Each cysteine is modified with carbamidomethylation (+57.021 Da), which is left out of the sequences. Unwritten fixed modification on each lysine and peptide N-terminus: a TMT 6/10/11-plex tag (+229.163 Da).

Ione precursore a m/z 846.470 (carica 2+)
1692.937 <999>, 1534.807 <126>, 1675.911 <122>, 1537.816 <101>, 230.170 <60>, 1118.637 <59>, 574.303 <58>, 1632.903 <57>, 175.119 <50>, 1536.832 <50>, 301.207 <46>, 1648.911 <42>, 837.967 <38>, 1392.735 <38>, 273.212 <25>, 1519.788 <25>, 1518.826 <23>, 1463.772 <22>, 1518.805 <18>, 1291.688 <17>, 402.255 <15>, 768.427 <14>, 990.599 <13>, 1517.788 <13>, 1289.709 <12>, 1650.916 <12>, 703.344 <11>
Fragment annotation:
y1 175.12
whole tag 230.17
a1 273.21
b1 301.21
b2 402.26
b4 574.30
b5 703.34
y8 1118.64
b9 1289.71
Candidate: ATGDETGAKVER (confidence 99%)
Formula: C65[13C]8H124N18[15N]2O25
Calculated monoisotopic mass: 1690.9256 Da
Intensity explained: 16%
Bonds covered: 6 of 11
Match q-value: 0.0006
Precursor neutral mass: 1690.925 Da
Stretches of unproven order: G3-D4, T6-K9, V10-E11

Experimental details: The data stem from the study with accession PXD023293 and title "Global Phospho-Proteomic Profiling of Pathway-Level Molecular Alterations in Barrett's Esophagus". Sample origin: Homo sapiens. The sample: material: esophageal biopsy; multiplexed: Barrett's esophagus, paired adjacent normal and non-Barrett's control biopsies. Protein digestion was performed with trypsin. The instrument used was Q Exactive HF-X. Fragment m/z values are singly charged equivalents where a charge could be assigned, and as recorded otherwise.